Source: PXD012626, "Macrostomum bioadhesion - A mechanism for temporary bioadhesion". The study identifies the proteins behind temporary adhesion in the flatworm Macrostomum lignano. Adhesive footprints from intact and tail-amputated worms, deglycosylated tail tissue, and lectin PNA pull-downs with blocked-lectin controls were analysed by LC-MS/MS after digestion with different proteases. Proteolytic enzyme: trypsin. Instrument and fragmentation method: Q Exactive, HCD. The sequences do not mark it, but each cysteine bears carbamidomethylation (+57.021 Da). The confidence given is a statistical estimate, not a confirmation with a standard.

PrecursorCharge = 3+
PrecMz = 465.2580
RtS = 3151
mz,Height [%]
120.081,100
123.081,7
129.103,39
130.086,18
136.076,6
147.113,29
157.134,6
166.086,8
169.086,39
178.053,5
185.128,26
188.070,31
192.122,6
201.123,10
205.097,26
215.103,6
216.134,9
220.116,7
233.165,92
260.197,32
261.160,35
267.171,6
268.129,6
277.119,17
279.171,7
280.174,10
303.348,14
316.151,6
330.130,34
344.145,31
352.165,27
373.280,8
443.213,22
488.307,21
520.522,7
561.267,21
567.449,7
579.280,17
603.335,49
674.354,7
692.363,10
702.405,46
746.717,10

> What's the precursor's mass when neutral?
Neutral mass: 1392.752 Da; formula: (m/z − 1.00728) × 3.

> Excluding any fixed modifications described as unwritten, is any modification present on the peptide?
The answer is no.

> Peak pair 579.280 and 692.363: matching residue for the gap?
The observed gap, 113.083, agrees with the residue mass of leucine or isoleucine (L/I), 113.084.

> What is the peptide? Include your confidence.
SKFESLVDDLIK
Confidence: confident

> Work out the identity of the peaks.
147.113 [y1], 260.197 [y2], 373.280 [y3], 488.307 [y4], 603.335 [y5], 702.405 [y6], 216.134 [b2], 579.280 [b5], 692.363 [b6], 129.103 [y1-H2O], 130.086 [y1-NH3], 561.267 [b5-H2O], 674.354 [b6-H2O], 201.123 [internal SL], 215.103 [internal VD], 277.119 [internal FE], 330.130 [internal VDD], 344.145 [internal DDL], 443.213 [internal LVDD], 120.081 [immonium F]